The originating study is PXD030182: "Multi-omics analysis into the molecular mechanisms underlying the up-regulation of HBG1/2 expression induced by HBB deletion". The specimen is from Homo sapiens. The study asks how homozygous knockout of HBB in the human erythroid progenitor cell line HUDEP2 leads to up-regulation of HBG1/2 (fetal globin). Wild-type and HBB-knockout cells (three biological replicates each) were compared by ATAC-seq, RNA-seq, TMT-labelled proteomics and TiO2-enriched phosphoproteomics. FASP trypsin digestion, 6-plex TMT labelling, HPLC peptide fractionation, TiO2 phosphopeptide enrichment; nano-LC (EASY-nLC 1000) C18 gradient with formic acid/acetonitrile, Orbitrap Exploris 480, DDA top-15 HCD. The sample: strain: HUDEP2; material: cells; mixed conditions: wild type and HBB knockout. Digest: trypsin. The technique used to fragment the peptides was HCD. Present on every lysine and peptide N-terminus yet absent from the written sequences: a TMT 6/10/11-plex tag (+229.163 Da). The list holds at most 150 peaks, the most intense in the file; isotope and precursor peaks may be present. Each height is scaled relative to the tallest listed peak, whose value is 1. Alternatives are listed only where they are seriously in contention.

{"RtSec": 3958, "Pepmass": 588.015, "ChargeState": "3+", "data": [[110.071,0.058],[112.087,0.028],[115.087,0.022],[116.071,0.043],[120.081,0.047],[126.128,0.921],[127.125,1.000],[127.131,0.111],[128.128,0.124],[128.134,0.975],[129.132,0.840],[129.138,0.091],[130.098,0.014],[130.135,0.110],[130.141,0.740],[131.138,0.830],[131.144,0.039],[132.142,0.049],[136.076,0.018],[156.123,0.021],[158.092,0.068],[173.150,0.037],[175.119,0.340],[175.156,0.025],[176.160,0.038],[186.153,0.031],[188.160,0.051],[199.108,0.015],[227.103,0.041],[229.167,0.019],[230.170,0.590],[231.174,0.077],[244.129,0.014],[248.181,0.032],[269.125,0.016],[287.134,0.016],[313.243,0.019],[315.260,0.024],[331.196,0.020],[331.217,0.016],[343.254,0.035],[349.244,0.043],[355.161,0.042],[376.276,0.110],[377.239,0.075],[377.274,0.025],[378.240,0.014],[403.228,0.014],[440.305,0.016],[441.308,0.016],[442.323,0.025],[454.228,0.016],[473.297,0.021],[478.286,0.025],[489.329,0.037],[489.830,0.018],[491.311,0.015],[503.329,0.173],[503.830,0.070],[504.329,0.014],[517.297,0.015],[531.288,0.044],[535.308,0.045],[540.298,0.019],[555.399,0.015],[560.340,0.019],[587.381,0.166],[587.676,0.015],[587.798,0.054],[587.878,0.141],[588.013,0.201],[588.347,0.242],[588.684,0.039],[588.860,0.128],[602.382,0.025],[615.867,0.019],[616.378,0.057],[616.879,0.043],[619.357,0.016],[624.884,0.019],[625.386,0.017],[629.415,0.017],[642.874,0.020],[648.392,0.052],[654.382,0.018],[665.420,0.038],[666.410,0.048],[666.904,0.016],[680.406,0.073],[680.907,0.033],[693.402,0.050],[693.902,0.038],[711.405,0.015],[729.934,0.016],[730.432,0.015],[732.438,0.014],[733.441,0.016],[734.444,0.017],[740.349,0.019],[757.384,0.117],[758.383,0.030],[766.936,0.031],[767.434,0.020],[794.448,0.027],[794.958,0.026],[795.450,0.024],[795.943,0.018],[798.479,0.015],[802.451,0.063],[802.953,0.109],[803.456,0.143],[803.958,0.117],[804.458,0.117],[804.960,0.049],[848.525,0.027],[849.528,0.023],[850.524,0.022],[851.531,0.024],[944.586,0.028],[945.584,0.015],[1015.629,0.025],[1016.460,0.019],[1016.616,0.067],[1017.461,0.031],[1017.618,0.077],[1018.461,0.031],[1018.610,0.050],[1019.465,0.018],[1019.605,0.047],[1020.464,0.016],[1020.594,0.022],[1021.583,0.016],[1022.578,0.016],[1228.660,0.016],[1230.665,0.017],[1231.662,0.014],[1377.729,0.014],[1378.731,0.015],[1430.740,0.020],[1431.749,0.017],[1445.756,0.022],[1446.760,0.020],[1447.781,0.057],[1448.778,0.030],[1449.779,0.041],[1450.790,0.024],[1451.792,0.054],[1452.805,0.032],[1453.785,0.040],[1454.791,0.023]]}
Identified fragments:
m/z 175.119: y1 +R
m/z 403.228: y3 +VE
m/z 531.288: y4 +Q
m/z 757.384: y6 +PE
m/z 642.874: y9^2 +GLK
m/z 693.402: y10^2 +T
m/z 377.239: b1 +F
m/z 478.286: b2 +T
m/z 535.308: b3 +G
m/z 648.392: b4 +L
m/z 503.329: b5^2 +K
m/z 616.378: b7^2 +PE
m/z 680.406: b8^2 +Q
m/z 729.934: b9^2 +V
m/z 158.092: y1-17
m/z 287.134: y2-17
m/z 517.297: b3-18
m/z 349.244: a1
m/z 588.013: p^3
m/z 355.161: int PEQ
m/z 454.228: int PEQV
m/z 629.415: int TGLK
m/z 112.087: immonium R-17
m/z 120.081: immonium F
m/z 230.170: intact tag
m/z 126.128: tag reporter
m/z 127.125: tag reporter
m/z 127.131: tag reporter
m/z 128.128: tag reporter
m/z 128.134: tag reporter
m/z 129.132: tag reporter
m/z 129.138: tag reporter
m/z 130.135: tag reporter
m/z 130.141: tag reporter
m/z 131.138: tag reporter
m/z 131.144: tag reporter
m/z 132.142: tag reporter 13C
m/z 231.174: intact tag 13C
m/z 378.240: b1 13C
m/z 503.830: b5^2 13C
m/z 504.329: b5^2 13C2
m/z 588.347: p^3 13C
m/z 588.684: p^3 13C2
m/z 616.879: b7^2 13C
m/z 680.907: b8^2 13C
m/z 693.902: y10^2 13C
m/z 730.432: b9^2 13C
m/z 758.383: y6 13C
Interpretation: FTGLKPEQVER
Probability: 99%
Runners-up: none in contention
PTMs: only the fixed ones | Elemental formula: C74[13C]8H134N18[15N]2O22 | Monoisotopic mass: 1761.0191 Da | Explained intensity: 71% | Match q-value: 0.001 | Organism: Homo sapiens | Neutral mass: 1761.023 Da